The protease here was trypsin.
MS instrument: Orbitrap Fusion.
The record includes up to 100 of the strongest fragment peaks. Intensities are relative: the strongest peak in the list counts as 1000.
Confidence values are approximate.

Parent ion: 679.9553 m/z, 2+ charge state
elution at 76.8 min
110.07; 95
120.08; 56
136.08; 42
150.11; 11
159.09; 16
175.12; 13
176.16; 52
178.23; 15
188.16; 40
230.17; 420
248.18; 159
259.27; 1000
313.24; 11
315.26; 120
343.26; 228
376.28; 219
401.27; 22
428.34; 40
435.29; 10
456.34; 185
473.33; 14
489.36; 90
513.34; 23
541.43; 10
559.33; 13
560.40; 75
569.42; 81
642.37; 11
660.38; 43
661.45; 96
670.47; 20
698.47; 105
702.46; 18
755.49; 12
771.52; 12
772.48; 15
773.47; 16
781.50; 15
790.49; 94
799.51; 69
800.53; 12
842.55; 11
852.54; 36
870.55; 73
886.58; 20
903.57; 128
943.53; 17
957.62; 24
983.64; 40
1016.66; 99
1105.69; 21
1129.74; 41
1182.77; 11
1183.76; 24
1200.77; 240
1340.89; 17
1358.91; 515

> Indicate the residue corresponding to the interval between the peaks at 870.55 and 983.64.
The two peaks differ by 113.09; this matches leucine or isoleucine (L/I), residue mass 113.08.

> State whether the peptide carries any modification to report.
Yes. What should be reported: a TMT 6/10/11-plex tag on the N-terminus and a TMT 6/10/11-plex tag on K8.

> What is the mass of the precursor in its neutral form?
The calculation (m/z − 1.00728) × 2 returns 1357.896 Da.

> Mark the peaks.
cleaved tag = 230.17; a1 = 315.26; b1 = 343.26; y1 = 376.28; a2 = 428.34; b2 = 456.34; y2 = 489.36; a3 = 541.43; y3 = 560.40; b3 = 569.42; y4 = 661.45; a4 = 670.47; b4 = 698.47; a5 = 771.52; y5-H2O = 772.48; y5-NH3 = 773.47; b5-H2O = 781.50; y5 = 790.49; b5 = 799.51; a6 = 842.55; b6-H2O = 852.54; b6 = 870.55; y6 = 903.57; b7 = 983.64; y7 = 1016.66; prec = 1358.91

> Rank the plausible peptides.
(tmt)-LIIETALK(tmt)
Probability: 0.99